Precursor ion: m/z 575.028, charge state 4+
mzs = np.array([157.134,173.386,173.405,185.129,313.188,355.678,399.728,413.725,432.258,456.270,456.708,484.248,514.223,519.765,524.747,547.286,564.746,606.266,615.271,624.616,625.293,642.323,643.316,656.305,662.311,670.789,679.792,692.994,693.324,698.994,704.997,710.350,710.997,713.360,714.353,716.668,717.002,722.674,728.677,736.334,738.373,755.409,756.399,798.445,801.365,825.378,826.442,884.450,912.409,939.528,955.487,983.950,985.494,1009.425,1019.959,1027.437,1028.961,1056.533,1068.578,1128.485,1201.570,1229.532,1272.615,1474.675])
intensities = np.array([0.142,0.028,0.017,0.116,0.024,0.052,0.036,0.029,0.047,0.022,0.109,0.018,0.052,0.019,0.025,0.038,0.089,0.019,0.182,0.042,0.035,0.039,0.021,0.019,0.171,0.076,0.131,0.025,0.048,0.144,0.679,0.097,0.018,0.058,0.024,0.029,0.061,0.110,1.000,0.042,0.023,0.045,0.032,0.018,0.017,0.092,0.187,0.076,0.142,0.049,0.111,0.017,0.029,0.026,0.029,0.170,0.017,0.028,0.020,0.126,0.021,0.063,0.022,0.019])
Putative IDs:
1. IAQIRN(+0.98)EIETTDSDYDREK: 0.80
2. IAQ(+0.98)IRNEIETTDSDYDREK: 0.10
The doubt is over which residue is modified.
From protein: Chaperonin GroEL (groL2, A0A0D8FWT3); Protein's organism: Ferrimicrobium acidiphilum; Neutral mass: 2296.083 Da
Assignments (top candidate): 432.258 y3 | 547.286 y4 | 710.350 y5 | 355.678 y5 2+ | 825.378 y6 | 912.409 y7 | 456.708 y7 2+ | 1027.437 y8 | 514.223 y8 2+ | 1128.485 y9 | 564.746 y9 2+ | 1229.532 y10 | 615.271 y10 2+ | 679.792 y11 2+ | 736.334 y12 2+ | 624.616 y15 3+ | 662.311 y16 3+ | 704.997 y17 3+ | 728.677 y18 3+ | 185.129 b2 | 313.188 b3 | 826.442 b7 | 413.725 b7 2+ | 939.528 b8 | 1068.578 b9 | 693.324 y5-NH3 | 1009.425 y8-H2O | 606.266 y10-H2O 2+ | 670.789 y11-H2O 2+ | 983.950 y16-H2O 2+ | 157.134 a2 | 798.445 a7

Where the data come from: Sample organism: Ferrimicrobium acidiphilum DSM 19497. Digestion protease: trypsin. Acquisition: HCD on Orbitrap Fusion.